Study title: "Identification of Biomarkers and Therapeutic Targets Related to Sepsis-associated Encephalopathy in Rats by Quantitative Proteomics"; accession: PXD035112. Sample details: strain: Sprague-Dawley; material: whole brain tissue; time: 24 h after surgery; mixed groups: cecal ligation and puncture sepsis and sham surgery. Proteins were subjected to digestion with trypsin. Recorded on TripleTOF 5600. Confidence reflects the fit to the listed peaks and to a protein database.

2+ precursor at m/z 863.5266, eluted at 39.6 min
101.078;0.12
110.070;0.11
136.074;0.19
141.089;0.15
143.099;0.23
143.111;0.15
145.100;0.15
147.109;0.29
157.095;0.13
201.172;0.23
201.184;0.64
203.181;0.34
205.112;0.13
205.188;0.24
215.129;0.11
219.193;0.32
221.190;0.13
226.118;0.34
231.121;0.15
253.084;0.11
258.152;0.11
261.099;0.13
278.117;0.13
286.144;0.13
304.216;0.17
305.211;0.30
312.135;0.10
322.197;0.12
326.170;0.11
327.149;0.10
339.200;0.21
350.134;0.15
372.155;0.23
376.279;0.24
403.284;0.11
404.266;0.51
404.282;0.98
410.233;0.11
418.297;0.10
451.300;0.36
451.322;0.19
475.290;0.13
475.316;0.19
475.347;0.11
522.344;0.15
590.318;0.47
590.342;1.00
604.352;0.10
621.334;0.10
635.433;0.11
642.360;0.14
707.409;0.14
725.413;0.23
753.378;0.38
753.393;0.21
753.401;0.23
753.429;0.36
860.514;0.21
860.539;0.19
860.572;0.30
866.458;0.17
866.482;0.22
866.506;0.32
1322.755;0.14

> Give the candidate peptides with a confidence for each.
[iTRAQ8plex]-VADYIPQLAK[iTRAQ8plex]
Reliability: 99%

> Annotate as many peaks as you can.
136.074 imm(Y); 305.211 tag ion; 339.200 internal IPQ; 350.134 internal ADY; 376.279 a1; 404.282 b1; 451.322 y1; 475.316 b2; 522.344 y2; 590.342 b3; 635.433 y3; 725.413 a4; 753.401 b4; 860.539 y5; 866.482 b5; 1322.755 y9